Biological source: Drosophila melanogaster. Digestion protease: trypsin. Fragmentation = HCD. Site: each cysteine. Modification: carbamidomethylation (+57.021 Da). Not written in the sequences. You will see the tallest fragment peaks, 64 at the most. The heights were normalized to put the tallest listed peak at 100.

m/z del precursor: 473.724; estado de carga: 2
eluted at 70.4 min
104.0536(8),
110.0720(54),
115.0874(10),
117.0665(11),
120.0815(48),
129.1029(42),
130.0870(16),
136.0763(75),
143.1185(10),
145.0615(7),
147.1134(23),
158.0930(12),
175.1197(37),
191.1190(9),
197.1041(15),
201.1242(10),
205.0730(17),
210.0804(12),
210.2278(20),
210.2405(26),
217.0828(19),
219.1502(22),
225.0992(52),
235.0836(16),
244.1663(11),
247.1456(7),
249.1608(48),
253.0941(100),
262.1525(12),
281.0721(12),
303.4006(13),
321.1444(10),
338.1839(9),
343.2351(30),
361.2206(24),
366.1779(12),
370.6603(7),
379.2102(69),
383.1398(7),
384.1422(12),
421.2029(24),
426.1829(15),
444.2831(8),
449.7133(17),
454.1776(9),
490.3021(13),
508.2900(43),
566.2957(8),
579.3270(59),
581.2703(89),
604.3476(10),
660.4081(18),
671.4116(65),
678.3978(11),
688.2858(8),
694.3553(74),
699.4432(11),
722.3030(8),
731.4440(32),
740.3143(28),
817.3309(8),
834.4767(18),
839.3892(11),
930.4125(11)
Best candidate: (fo)-SHLSDFGR
ID confidence: likely
Next best: S(fo)HLSDFGR (unlikely)
Protein: NADH dehydrogenase [ubiquinone] iron-sulfur protein 3, mitochondrial (ND-30, Q9VZU4); Position in protein: 58-65; Protein's organism: Drosophila melanogaster; Precursor neutral mass: 945.433 Da
Assignments (first sequence): 110.07 -> imm(H), 120.08 -> imm(F), 158.09 -> y1-NH3, 175.12 -> y1, 225.10 -> a2, 235.08 -> b2-H2O, 253.09 -> b2, 338.18 -> a3, 366.18 -> b3, 379.21 -> y3, 581.27 -> y5, 694.36 -> y6